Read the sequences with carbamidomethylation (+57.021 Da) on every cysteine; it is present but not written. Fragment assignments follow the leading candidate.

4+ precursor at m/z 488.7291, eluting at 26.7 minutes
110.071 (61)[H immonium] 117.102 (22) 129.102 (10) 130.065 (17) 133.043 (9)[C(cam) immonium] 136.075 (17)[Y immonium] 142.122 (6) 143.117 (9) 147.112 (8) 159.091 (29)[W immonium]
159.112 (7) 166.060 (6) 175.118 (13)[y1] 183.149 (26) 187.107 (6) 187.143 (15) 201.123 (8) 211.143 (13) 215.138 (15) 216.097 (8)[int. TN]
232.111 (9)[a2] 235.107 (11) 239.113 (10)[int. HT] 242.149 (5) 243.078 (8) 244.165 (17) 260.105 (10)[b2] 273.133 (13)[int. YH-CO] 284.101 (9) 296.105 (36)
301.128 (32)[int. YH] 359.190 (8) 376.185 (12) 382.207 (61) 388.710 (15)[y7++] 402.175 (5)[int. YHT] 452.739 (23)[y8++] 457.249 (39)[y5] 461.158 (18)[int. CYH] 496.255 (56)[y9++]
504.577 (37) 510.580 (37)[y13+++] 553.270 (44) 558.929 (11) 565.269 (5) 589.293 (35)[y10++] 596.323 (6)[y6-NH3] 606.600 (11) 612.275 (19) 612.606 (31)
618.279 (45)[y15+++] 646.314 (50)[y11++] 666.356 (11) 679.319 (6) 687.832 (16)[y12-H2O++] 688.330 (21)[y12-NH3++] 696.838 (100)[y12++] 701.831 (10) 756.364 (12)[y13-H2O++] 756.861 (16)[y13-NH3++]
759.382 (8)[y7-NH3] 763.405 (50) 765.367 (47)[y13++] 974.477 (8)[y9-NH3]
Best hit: VCYHTNWSQYRPGAGR
Reliability: 0.99
Competing matches: none
Modified residues: only the fixed ones
Theoretical neutral mass: 1950.8907 Da
Explained intensity: 57%
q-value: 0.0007
Protein: Acidic mammalian chitinase-like (LOC116307680, A0A6P8J1N3)
Position in protein: 22-37
Neutral mass: 1950.887 Da

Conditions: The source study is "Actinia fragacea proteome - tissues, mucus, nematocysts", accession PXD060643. Organism: Actinia fragacea. Recorded for this sample: extract: SDT buffer protein extract, trypsin digest. Proteolysis: trypsin. Instrument and fragmentation method: Q Exactive HF, HCD.